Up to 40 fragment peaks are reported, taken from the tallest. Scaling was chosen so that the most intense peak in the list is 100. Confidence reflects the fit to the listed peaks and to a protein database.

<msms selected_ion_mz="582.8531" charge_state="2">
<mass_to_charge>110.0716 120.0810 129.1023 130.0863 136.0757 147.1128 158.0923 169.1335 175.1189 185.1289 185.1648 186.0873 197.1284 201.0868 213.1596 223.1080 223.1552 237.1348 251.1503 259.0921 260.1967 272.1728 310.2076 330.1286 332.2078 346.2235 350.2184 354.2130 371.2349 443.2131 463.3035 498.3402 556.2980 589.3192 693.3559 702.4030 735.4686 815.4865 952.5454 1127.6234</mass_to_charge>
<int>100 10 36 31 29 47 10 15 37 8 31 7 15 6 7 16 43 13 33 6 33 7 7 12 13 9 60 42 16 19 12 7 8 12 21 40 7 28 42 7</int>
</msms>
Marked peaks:
y1 +K: 147.1128
y2 +I: 260.1967
y5 +AEE: 589.3192
y6 +L: 702.4030
y7 +I: 815.4865
y8 +H: 952.5454
b2 +LV: 213.1596
b3 +H: 350.2184
b4 +I: 463.3035
y1-H2O: 129.1023
y1-NH3: 130.0863
b3-H2O: 332.2078
a2: 185.1648
internal LA: 185.1289
internal AE: 201.0868
internal HI-CO: 223.1552
internal VH: 237.1348
internal HI: 251.1503
internal EE: 259.0921
internal AEE: 330.1286
internal LAEE: 443.2131
imm(H): 110.0716
Match: LVHILAEEIK - 99%
Mods: none
Molecular formula: C54H93N13O15
Precursor mass error: +0.2 ppm
Share of listed intensity explained: 70%
Cleavages seen: 6 of 9
Stretches of unproven order: L1-V2, A6-E8

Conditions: Species listed for the study: Spodoptera frugiperda and Trichoplusia ni. Experimental condition: strain: Sf21; material: cells; extract: tryptic peptides, high pH reversed-phase prefractionated; method: MaxQuant Andromeda peak list, HCD FTMS. Enzyme used for proteolysis: trypsin. Fragment peaks have been charge-reduced to 1+ wherever their charge could be determined.